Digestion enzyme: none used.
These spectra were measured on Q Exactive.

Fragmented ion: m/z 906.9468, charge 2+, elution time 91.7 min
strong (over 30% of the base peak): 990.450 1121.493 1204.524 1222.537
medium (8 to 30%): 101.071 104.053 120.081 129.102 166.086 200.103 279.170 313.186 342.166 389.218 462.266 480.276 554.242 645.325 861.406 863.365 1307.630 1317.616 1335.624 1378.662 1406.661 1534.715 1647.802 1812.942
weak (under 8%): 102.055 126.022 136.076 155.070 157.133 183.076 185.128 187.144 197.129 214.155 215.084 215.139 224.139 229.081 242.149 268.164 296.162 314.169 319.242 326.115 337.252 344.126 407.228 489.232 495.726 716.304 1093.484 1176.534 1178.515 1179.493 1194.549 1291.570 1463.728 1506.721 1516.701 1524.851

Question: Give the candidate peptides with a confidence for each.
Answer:
1) (+42.01)-GELFRSEEMTLAQLF, probability 99%

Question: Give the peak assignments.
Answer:
1204.524 → b10-18
1222.537 → b10
990.450 → b8
1121.493 → b9
1406.661 → b12
1335.624 → b11
1317.616 → b11-18
1534.715 → b13
200.103 → AQ internal
279.170 → y2
1647.802 → b14
166.086 → y1
861.406 → b7
1307.630 → y11-17
1378.662 → a12
313.186 → LAQ internal
104.053 → imm M
342.166 → b3
120.081 → imm F
389.218 → y3-18
101.071 → imm Q
185.128 → LA internal
215.139 → TL internal
214.155 → QL-28 internal
1194.549 → a10
314.169 → a3
197.129 → TL-18 internal
242.149 → QL internal
187.144 → TL-28 internal
229.081 → b2
489.232 → b4
1506.721 → a13
102.055 → imm E
1516.701 → b13-18
407.228 → y3
157.133 → LA-28 internal
495.726 → b8^2

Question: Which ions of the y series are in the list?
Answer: y1, y2 and y3.